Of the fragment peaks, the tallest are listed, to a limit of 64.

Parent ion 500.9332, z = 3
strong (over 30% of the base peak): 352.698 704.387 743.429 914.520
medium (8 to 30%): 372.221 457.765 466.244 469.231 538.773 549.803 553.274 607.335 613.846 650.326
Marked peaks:
| m/z | ion |
|---|---|
| 607.335 | y5 |
| 704.387 | y6 |
| 352.698 | y6 2+ |
| 914.520 | y8 |
| 457.765 | y8 2+ |
| 549.803 | y10 2+ |
ID: SISDPSPLPPHTPR
Probability: 90%
Close rivals: -
Molecular formula: C66H105N19O21 | Backbone bonds with an ion: 4 of 13 | Residues the ladder does not order: S1-D4, P5-S6, P7-L8, P10-R14

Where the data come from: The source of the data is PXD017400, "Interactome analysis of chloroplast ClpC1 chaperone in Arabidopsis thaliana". Sample: Arabidopsis thaliana. In vivo substrate trapping of the chloroplast chaperone CLPC1 in Arabidopsis thaliana. Rosette leaf extracts from plants expressing STREPII-tagged CLPC1 wild type or a Walker B trap mutant were affinity purified and analysed by gel-slice LC-MS/MS to find enriched interactors. Experimental condition: material: rosette leaf, StrepTactin affinity eluate. Protease for the digest: trypsin. Recorded on Q Exactive.